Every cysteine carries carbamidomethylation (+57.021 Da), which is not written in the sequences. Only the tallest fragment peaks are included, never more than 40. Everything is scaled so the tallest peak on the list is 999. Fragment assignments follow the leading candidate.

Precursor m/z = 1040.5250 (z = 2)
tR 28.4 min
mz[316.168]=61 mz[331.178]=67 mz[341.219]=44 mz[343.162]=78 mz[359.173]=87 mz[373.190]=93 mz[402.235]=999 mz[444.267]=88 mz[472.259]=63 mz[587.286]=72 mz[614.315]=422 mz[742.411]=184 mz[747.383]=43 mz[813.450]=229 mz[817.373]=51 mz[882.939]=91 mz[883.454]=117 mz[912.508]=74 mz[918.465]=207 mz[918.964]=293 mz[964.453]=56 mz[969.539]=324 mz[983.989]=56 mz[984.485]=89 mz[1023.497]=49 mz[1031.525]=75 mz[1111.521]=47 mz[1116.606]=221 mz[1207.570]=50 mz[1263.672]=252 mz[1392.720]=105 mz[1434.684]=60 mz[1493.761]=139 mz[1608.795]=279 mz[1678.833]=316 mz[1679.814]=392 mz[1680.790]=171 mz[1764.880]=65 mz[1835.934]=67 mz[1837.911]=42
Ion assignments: 402.235 -> y4 | 614.315 -> y6 +PD | 742.411 -> y7 +K | 813.450 -> y8 +A | 912.508 -> y9 +V | 969.539 -> y10 +G | 1116.606 -> y11 +F | 1263.672 -> y12 +F | 1392.720 -> y13 +E | 1493.761 -> y14 +T | 747.383 -> y14 2+ | 1608.795 -> y15 +D | 1764.880 -> y17 +GV | 882.939 -> y17 2+ | 1835.934 -> y18 +A | 918.465 -> y18 2+ | 983.989 -> y19 2+ +M | 316.168 -> b3 +IMA | 373.190 -> b4 +G | 472.259 -> b5 +V | 587.286 -> b6 +D | 817.373 -> b8 +TE | 964.453 -> b9 +F | 1111.521 -> b10 +F | 1678.833 -> b16 | 444.267 -> a5 | 1031.525 -> parent-H2O 2+ | 343.162 -> internal-AGVD | 359.173 -> internal-MAGV | 918.964 -> y18 2+ 13C | 984.485 -> y19 2+ 13C
Best match: IMAGVDTEFFGVAKPDPSAK
Reliability: 99%
Chemical formula: C94H146N22O29S
Intensity explained: 84%
Organism: Myxococcus xanthus
Measured neutral mass: 2079.035 Da
Order not shown by the fragments: P15-D16, P17-K20

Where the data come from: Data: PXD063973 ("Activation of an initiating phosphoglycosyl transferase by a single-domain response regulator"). The sample originates from Myxococcus xanthus DK 1622. The sample: strain: DK1622 background; material: cells. The proteins underwent trypsin digestion. Instrument: Orbitrap Exploris 480; fragmentation: HCD.